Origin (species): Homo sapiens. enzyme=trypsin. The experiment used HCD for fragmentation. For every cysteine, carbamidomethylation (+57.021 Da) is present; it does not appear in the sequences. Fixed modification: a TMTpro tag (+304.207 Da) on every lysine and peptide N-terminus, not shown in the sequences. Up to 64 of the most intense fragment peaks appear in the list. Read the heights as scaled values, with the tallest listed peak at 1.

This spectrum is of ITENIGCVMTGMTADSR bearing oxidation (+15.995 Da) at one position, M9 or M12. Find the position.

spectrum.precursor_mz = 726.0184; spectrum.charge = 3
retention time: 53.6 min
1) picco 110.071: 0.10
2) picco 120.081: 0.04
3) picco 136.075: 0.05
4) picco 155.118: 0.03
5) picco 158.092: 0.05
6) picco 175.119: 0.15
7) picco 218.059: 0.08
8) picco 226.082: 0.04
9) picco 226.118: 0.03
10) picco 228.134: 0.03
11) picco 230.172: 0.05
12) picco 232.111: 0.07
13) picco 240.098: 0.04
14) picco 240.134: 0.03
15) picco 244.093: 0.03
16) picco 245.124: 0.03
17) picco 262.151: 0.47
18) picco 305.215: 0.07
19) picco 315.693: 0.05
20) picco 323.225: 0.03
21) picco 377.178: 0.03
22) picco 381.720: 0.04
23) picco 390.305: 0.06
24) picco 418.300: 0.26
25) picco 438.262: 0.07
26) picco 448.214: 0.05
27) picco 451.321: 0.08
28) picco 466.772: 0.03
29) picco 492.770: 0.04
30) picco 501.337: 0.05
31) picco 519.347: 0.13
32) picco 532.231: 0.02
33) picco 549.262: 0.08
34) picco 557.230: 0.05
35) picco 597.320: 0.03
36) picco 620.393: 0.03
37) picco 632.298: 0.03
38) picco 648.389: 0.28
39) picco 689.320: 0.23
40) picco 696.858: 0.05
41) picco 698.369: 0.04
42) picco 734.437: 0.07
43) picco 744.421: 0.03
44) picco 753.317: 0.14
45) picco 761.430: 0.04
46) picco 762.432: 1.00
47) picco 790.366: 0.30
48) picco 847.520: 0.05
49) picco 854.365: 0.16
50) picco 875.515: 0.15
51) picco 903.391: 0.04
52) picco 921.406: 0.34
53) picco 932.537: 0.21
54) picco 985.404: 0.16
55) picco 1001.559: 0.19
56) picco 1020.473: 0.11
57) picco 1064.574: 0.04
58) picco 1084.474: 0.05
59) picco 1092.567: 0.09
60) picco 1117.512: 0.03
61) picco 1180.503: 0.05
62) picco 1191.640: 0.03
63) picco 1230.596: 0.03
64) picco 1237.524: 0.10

The ion evidence from y7 at 753.317 and y8 at 854.365 matches a modified M12 and not a modification on M9. M12 carries the modification: ITENIGCVMTGM[Oxidation]TADSR.

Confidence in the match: almost certain, 99%
Annotation: y1-NH3 = 158.092, y1 = 175.119, internal-GC = 218.059, internal-EN-H2O = 226.082, internal-NI = 228.134, internal-EN = 244.093, y2-NH3 = 245.124, y2 = 262.151, whole tag = 305.215, y3 = 377.178, a1 = 390.305, b1 = 418.300, y4 = 448.214, b2-H2O = 501.337, b2 = 519.347, y5-NH3 = 532.231, y5 = 549.262, a3 = 620.393, y6-CH4SO = 632.298, b3 = 648.389, y7-CH4SO = 689.320, a4 = 734.437, b4-H2O = 744.421, y7 = 753.317, b4 = 762.432, y8-CH4SO = 790.366, a5 = 847.520, y8 = 854.365, b5 = 875.515, y9-CH4SO = 921.406, b6 = 932.537, y9 = 985.404, y10-CH4SO = 1020.473, a7 = 1064.574, y10 = 1084.474, b7 = 1092.567, y11-CH4SO = 1180.503, b8 = 1191.640, y12-CH4SO = 1237.524